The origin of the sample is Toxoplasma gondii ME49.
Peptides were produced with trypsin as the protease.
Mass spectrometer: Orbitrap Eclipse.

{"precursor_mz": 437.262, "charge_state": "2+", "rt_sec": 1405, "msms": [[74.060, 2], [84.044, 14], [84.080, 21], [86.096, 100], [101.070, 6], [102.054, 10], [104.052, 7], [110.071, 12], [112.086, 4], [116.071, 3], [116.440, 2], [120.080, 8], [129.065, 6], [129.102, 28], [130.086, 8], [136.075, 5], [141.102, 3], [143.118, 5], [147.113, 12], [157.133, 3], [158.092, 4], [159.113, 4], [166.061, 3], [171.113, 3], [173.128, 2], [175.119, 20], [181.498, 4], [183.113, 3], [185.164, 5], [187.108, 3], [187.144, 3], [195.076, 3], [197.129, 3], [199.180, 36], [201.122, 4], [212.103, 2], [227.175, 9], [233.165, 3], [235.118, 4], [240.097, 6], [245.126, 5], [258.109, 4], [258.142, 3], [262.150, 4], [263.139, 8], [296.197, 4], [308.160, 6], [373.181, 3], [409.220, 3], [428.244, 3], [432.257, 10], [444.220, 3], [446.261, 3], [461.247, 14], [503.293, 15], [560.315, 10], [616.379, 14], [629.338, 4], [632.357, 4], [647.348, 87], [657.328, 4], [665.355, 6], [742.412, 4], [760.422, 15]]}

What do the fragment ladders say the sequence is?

The precursor has m/z 437.262 and charge 2+, which gives a neutral mass of 872.509 Da.

Reading from the C-terminal end, the y series starts at water plus a proton (19.018):
y1 175.119: +156.101 = R
y2 262.150: +87.031 = S
y4 461.247: +199.097 = possibly A + Q (order not shown)
y5 560.315: +99.068 = V
y6 647.348: +87.033 = S
From the final y ion to the full peptide (MH+): 226.17 = a gap consistent with L/I + L/I

So far the sequence reads <gap 226.17>SV<gap 199.097>SR, with masses in place of the unread parts.

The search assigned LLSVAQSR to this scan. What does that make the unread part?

LL accounts for the 226.17 gap (calc. 226.168).
AQ accounts for the 199.097 gap (calc. 199.096).
The whole peptide comes to 872.508 Da, against 872.509 measured.

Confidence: 99%
Explained peaks: immonium Q-NH3 (84.044); immonium L/I (86.096); immonium Q (101.070); immonium R-NH3 (112.086); internal VA-CO (143.118); y1-NH3 (158.092); internal SV-CO (159.113); internal VA (171.113); internal LS-CO (173.128); y1 (175.119); internal LS-H2O (183.113); internal SV (187.108); a2 (199.180); internal LS (201.122); b2 (227.175); y2-NH3 (245.126); y2 (262.150); b3-H2O (296.197); y3-NH3 (373.181); y4-NH3 (444.220); y4 (461.247); y5 (560.315); y6-H2O (629.338); y6 (647.348)